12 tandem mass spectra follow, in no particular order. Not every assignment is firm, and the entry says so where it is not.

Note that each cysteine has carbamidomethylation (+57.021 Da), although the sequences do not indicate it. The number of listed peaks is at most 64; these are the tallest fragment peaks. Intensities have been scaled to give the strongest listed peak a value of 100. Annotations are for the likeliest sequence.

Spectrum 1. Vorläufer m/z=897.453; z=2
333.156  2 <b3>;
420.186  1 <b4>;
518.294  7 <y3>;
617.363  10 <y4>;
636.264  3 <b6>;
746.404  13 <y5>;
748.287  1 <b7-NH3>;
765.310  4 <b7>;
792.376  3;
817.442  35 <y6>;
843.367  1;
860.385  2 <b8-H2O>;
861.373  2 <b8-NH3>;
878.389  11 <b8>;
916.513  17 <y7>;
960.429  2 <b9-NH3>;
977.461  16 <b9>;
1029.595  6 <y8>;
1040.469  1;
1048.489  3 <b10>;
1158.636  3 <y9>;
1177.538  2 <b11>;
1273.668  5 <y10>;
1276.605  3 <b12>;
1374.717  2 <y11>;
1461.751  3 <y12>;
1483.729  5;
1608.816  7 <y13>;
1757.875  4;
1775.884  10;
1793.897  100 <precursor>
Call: GQFSTDELVAEVEK[hydroxyisobutyryl]R (confidence 90%)
PTMs: hydroxyisobutyrylation on K14 | Matched intensity: 92% | Measured neutral mass: 1792.891 Da

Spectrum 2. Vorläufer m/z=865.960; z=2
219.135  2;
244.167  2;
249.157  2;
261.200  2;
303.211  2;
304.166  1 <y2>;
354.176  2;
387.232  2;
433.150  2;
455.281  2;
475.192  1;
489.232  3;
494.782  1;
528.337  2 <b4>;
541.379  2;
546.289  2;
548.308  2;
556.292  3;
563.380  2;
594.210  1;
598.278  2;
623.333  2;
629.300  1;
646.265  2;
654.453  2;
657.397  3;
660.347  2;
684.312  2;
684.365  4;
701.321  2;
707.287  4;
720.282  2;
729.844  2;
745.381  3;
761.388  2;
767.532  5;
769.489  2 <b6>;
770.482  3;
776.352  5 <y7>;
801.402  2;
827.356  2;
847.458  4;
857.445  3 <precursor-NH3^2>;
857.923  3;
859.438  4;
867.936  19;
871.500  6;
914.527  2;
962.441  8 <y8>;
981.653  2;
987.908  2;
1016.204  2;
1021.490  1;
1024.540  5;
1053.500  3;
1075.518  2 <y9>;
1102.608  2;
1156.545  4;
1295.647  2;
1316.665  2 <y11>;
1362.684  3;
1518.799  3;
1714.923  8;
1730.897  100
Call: TVK[hydroxyisobutyryl]LQIWDTAGQER (confidence 40%)
Measured neutral mass: 1729.905 Da

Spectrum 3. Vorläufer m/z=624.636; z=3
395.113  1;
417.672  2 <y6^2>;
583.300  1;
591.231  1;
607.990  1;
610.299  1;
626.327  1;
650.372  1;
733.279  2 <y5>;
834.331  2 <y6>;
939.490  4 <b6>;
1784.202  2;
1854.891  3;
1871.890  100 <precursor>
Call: RYIK[hydroxyisobutyryl]EYVTCHTCR (confidence 35%)
Measured neutral mass: 1870.886 Da

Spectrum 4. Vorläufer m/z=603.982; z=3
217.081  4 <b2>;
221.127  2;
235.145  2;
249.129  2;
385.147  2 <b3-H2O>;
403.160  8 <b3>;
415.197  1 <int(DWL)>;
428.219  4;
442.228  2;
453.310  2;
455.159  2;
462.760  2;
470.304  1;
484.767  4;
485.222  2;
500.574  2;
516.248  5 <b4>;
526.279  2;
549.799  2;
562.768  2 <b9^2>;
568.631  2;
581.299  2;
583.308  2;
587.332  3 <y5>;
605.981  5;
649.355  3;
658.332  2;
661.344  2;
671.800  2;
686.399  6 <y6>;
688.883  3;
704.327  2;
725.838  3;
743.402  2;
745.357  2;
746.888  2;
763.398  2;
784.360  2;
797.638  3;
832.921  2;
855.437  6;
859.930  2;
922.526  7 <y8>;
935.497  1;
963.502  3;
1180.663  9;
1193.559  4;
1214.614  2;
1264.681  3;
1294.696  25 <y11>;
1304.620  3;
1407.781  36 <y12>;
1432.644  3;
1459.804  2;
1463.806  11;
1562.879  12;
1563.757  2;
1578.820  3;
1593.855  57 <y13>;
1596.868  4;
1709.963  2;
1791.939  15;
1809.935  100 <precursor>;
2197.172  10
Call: TDWLDGK[Lactyl]HVVFGHVK (confidence 35%)
Measured neutral mass: 1808.924 Da

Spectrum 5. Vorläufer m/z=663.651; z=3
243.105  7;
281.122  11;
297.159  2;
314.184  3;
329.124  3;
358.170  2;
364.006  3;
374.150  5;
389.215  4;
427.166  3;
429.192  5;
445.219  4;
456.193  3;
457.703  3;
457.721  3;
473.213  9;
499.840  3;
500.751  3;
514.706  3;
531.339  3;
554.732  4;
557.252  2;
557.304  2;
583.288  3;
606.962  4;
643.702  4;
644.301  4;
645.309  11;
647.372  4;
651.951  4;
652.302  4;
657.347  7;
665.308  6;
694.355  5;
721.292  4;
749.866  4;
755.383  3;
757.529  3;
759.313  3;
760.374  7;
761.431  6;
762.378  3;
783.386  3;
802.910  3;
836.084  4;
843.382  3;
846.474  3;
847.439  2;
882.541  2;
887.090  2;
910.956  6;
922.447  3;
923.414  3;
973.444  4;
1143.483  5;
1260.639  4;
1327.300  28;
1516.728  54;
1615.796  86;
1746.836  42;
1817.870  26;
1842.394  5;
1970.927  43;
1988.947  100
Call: no reliable match
Measured neutral mass: 1987.931 Da

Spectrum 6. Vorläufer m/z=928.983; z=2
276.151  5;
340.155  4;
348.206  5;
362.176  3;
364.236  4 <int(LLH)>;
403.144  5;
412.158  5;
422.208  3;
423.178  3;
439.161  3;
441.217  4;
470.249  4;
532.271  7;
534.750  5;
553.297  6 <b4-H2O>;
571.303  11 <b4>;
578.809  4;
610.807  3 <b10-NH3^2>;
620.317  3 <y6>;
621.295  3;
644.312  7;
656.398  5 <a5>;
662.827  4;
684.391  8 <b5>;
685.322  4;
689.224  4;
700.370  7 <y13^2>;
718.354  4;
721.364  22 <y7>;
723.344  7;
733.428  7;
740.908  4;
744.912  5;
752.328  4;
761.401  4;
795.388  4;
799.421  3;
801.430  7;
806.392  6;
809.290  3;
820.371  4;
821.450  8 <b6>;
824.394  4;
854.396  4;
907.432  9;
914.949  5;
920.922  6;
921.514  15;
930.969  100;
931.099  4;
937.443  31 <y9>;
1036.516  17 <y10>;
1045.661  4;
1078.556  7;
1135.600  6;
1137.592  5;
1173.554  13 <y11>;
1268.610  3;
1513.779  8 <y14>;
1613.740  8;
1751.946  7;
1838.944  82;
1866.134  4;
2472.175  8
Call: EK[hydroxyisobutyryl]NLLHVTDTGVGMTR (confidence 85%)
PTMs: hydroxyisobutyrylation on K2 | Matched intensity: 26% | Protein: Endoplasmin (Hsp90b1, P08113) | Measured neutral mass: 1855.951 Da

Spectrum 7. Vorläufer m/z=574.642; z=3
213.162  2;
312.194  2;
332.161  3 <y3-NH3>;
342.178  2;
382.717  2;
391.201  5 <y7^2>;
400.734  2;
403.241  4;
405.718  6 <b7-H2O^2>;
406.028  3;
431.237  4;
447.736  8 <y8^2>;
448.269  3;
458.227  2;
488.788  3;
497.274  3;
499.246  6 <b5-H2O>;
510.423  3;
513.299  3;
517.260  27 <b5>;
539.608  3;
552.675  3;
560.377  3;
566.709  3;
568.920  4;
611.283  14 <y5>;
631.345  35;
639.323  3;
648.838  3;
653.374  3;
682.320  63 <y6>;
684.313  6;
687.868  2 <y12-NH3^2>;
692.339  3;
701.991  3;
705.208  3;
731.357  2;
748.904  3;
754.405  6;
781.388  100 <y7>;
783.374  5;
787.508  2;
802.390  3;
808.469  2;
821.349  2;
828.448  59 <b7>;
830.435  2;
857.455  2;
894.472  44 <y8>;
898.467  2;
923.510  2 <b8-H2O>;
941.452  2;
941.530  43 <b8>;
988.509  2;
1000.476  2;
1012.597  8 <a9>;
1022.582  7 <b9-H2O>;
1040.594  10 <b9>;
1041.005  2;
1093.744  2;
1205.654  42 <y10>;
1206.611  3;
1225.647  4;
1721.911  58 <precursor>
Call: SKDSVPK[hydroxyisobutyryl]LVADFMAK (confidence 40%)
Measured neutral mass: 1720.904 Da

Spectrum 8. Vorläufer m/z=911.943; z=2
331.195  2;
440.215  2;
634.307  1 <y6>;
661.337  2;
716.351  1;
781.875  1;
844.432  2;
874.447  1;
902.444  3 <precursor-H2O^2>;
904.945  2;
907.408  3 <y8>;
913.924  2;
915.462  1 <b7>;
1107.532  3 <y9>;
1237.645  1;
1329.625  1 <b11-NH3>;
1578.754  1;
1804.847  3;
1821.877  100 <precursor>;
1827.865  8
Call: LMDQNLK[Lactyl]CLSAAEEK via the M+1 peak (confidence 40%)
Measured neutral mass: 1821.871 Da (M+1 peak)

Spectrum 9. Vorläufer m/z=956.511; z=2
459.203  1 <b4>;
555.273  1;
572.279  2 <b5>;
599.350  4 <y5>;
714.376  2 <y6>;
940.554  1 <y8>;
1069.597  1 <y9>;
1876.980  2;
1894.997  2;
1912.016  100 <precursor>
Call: GHYTIGK[hydroxyisobutyryl]EIIDPVLDR (confidence 40%)
Measured neutral mass: 1911.007 Da

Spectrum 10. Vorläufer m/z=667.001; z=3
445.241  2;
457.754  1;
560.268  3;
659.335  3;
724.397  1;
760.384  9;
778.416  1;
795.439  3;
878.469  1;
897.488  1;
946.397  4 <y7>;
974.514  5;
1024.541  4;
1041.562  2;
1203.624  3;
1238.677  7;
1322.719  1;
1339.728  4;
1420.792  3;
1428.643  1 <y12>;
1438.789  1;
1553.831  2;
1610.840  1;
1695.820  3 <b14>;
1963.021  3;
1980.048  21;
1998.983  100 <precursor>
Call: K[hydroxyisobutyryl]IKDPDAAKPEDWDER (confidence 30%); DSKLTHLFKNYFDGEGK (confidence 10%)
Measured neutral mass: 1997.981 Da

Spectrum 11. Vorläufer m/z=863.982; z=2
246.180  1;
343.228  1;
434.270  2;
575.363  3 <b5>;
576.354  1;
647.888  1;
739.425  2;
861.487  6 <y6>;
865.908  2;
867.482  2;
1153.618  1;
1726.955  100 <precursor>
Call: KYAVLYQPLFDK[hydroxyisobutyryl]R (confidence 35%)
Measured neutral mass: 1725.949 Da

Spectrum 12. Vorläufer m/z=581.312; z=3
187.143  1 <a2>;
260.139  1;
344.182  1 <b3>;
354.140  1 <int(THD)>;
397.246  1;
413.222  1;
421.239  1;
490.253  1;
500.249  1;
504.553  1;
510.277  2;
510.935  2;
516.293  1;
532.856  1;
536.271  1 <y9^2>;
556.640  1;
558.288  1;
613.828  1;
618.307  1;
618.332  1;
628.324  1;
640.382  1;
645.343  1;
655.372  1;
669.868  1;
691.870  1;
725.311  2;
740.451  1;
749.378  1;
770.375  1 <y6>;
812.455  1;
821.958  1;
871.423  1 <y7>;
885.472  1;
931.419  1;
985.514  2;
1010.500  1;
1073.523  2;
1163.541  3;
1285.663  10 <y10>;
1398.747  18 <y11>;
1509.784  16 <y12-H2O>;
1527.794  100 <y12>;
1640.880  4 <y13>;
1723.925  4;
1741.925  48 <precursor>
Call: TIEIK[hydroxyisobutyryl]SITHDIEEK (confidence 90%)
PTMs: hydroxyisobutyrylation on K5 | Matched intensity: 81% | Protein: Septin-9 (Septin9, Q80UG5) | Measured neutral mass: 1740.914 Da

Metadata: The sample was taken from Mus musculus. The proteins had been digested by trypsin. Spectra from timsTOF Pro. The software merged each recognised isotope cluster into one peak at charge 1.